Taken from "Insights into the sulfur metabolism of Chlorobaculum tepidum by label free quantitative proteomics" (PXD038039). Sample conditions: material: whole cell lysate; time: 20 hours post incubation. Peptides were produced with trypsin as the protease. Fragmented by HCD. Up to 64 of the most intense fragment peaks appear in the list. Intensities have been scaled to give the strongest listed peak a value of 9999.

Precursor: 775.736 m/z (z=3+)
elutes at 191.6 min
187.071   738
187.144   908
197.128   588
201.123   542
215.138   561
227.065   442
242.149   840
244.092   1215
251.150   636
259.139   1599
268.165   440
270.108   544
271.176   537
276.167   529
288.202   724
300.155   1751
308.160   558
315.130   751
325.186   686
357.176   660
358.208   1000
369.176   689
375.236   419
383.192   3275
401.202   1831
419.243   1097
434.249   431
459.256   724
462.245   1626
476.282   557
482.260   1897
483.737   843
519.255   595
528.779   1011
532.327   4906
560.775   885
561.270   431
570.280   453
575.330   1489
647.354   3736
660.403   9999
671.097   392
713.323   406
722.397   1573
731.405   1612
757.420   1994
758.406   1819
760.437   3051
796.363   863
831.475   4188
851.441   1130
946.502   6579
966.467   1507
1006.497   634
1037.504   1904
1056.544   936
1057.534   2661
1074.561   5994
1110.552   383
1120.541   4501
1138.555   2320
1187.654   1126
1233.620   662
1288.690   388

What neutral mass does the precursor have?
The value is 2324.186 Da, the product of (m/z − 1.00728) and 3.

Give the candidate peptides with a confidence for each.
- NPIHLFEDATIQDAIDLMIR 99%

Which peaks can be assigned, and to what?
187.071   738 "internal DA"
187.144   908 "internal TI-CO"
197.128   588 "internal TI-H2O"
201.123   542 "n/a"
215.138   561 "internal TI"
227.065   442 "n/a"
242.149   840 "internal IQ"
244.092   1215 "internal QD"
251.150   636 "internal IH"
259.139   1599 "n/a"
268.165   440 "n/a"
270.108   544 "n/a"
271.176   537 "y2-NH3"
276.167   529 "n/a"
288.202   724 "y2"
300.155   1751 "internal DAI"
308.160   558 "b3-NH3"
315.130   751 "internal QDA"
325.186   686 "b3"
357.176   660 "internal IQD"
358.208   1000 "n/a"
369.176   689 "n/a"
375.236   419 "n/a"
383.192   3275 "n/a"
401.202   1831 "internal DATI"
419.243   1097 "y3"
434.249   431 "a4"
459.256   724 "n/a"
462.245   1626 "b4"
476.282   557 "n/a"
482.260   1897 "n/a"
483.737   843 "b8++"
519.255   595 "b9++"
528.779   1011 "y9-H2O++"
532.327   4906 "y4"
560.775   885 "b10-H2O++"
561.270   431 "b10-NH3++"
570.280   453 "n/a"
575.330   1489 "b5"
647.354   3736 "y5"
660.403   9999 "n/a"
671.097   392 "n/a"
713.323   406 "n/a"
722.397   1573 "b6"
731.405   1612 "n/a"
757.420   1994 "n/a"
758.406   1819 "n/a"
760.437   3051 "y6"
796.363   863 "n/a"
831.475   4188 "y7"
851.441   1130 "b7"
946.502   6579 "y8"
966.467   1507 "b8"
1006.497   634 "n/a"
1037.504   1904 "b9"
1056.544   936 "y9-H2O"
1057.534   2661 "n/a"
1074.561   5994 "y9"
1110.552   383 "a10"
1120.541   4501 "b10-H2O"
1138.555   2320 "b10"
1187.654   1126 "y10"
1233.620   662 "b11-H2O"
1288.690   388 "y11"

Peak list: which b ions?
b3, b4, b5, b6, b7, b8, b9 and b10.